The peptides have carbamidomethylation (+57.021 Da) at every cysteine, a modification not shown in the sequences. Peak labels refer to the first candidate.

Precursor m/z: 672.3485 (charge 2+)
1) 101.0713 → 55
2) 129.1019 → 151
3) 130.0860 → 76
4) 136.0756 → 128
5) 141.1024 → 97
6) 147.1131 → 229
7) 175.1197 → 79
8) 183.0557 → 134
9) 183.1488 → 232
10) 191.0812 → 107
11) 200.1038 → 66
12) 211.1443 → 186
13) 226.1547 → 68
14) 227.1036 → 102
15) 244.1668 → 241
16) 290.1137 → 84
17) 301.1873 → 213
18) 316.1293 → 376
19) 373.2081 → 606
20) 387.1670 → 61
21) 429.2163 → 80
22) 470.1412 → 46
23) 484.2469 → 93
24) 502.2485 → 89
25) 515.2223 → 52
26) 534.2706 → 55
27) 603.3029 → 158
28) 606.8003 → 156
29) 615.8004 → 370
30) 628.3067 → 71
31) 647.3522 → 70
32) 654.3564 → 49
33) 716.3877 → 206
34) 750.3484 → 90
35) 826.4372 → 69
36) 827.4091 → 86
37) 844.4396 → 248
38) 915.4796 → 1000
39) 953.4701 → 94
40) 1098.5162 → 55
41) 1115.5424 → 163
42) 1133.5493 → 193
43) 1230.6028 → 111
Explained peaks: 147.11 y1 +K | 373.21 y3 +PE | 502.25 y4 +E | 603.30 y5 +T | 716.39 y6 +L | 844.44 y7 +Q | 915.48 y8 +A | 1133.55 y9 +W[Dioxidation] | 1230.60 y10 +P | 615.80 y10^2 | 211.14 b2 +LP | 429.22 b3 +W[Dioxidation] | 628.31 b5 +AQ | 129.10 y1-H2O | 130.09 y1-NH3 | 484.25 y4-H2O | 826.44 y7-H2O | 827.41 y7-NH3 | 1115.54 y9-H2O | 606.80 y10-H2O^2 | 953.47 b8-H2O | 183.15 a2 | 200.10 internal AQ | 227.10 internal EP | 290.11 internal W[Dioxidation]A | 316.13 internal PW[Dioxidation] | 387.17 internal PW[Dioxidation]A | 515.22 internal PW[Dioxidation]AQ | 101.07 imm(Q)
First choice: LPW[Dioxidation]AQLTEPEK, 0.90
Molecular formula: C61H94N14O20
Share of listed intensity explained: 79%
Protein: Cytochrome c oxidase subunit 5A, mitochondrial (COX5A, P00424)

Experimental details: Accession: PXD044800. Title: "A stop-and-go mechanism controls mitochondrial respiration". The sample under study is from Saccharomyces cerevisiae. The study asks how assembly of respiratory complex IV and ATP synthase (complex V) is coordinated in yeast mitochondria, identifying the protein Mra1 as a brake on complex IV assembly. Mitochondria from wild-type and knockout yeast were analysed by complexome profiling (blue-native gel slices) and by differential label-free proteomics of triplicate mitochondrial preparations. Sample conditions: material: mitochondria. The protease used was trypsin. Run on Orbitrap Exploris 480.